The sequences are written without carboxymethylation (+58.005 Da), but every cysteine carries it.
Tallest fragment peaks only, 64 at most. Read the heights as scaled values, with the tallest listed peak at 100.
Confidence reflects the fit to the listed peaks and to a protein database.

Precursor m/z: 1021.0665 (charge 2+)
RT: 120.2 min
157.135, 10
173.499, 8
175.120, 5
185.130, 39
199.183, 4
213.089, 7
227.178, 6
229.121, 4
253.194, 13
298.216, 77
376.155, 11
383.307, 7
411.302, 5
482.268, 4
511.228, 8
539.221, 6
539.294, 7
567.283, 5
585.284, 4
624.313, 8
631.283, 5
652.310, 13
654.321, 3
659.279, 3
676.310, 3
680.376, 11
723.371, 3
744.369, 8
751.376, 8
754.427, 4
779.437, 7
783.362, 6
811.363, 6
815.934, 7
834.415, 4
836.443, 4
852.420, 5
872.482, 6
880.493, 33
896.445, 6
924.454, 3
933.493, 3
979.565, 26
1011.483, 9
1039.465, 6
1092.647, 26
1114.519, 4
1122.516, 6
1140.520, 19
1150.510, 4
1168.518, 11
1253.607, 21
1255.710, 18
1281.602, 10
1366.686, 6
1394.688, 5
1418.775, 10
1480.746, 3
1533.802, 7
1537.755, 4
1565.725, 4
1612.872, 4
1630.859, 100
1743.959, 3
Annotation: 680.376 -> y6, 779.437 -> y7, 880.493 -> y8, 979.565 -> y9, 1092.647 -> y10, 1255.710 -> y11, 1418.775 -> y12, 1533.802 -> y13, 1630.859 -> y14, 815.934 -> y14^2+, 1743.959 -> y15, 872.482 -> y15^2+, 185.130 -> b2, 298.216 -> b3, 411.302 -> b4, 157.135 -> a2, 383.307 -> a4, 199.183 -> int(LL-CO), 213.089 -> int(PD), 227.178 -> int(LL), 376.155 -> int(PDY), 539.221 -> int(PDYY), 539.294 -> int(YYLV), 652.310 -> int(PDYYL), 751.376 -> int(PDYYLV)
Rank 1: ALLLPDYYLVTVM[Dioxidation]LSGIK (prob. 85%)
Theoretical neutral mass: 2040.1217 Da; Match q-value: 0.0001; Neutral mass: 2040.118 Da; Residues the ladder does not order: A1-L2, M13-K18

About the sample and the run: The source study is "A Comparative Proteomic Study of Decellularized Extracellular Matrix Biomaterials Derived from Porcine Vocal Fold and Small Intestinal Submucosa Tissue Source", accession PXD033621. Origin (species): Sus scrofa. The study compares the proteomes of decellularized extracellular matrix (dECM) biomaterials from two porcine tissue sources. Native vocal fold tissue, vocal fold dECM, and a commercial small intestinal submucosa dECM were each analysed in six runs. The sample: material: small intestinal submucosa; treatment: decellularized (commercial). Digested with trypsin. Acquisition was done on Orbitrap Fusion.